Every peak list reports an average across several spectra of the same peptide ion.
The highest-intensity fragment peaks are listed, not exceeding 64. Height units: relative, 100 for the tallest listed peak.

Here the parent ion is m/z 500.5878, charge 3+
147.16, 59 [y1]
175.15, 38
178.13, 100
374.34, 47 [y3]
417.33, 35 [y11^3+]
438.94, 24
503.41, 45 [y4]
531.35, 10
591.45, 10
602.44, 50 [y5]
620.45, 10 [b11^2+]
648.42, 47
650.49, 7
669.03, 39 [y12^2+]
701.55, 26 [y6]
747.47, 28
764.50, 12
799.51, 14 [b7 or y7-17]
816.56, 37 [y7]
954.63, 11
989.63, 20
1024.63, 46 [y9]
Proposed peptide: YSPQAHDVVELNK, probability 99%
PTMs: none
Bond coverage: 10 of 12
Order taken from the database: P3-Q4, A5-H6

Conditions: Sample: Zea mays. The fragments were produced by HCD. The fragment scans are low resolution (about ±0.5 m/z).